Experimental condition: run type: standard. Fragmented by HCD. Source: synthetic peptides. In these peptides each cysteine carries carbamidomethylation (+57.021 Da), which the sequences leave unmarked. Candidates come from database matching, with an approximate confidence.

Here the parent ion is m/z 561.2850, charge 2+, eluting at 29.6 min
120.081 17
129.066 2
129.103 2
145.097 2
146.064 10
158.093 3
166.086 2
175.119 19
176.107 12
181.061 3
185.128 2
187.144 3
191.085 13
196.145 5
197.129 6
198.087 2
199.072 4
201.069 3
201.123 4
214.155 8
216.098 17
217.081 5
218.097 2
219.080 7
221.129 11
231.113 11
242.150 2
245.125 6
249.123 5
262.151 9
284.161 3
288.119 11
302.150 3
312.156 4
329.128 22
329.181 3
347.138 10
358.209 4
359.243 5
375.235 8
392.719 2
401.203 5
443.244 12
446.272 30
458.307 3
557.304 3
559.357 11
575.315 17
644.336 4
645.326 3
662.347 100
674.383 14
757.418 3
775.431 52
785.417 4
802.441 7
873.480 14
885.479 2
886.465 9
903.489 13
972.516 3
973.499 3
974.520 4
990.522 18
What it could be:
1) MSQISEALSR, high
Formula: C45H80N14O17S | Bonds covered: 9 of 9 | Neutral mass: 1120.555 Da
Identified fragments: y1-17 158.09; y1 175.12; internal AL 185.13; a2 191.09; internal SQ-18 198.09; internal SE-18 199.07; b2-18 201.07; internal IS 201.12; internal QI-28 214.16; internal SQ 216.10; internal SE 217.08; b2 219.08; internal QI 242.15; y2-17 245.13; y2 262.15; internal SEA 288.12; b3-18 329.13; internal SQI 329.18; b3 347.14; y3-17 358.21; y3 375.24; internal ISEA 401.20; y8-18^2+ 443.24; y4 446.27; y5-18 557.30; y5 575.32; y6-18 644.34; y6-17 645.33; y6 662.35; y7-18 757.42; y7 775.43; y8-18 885.48; y8-17 886.47; y8 903.49; y9-18 972.52; y9-17 973.50; y9 990.52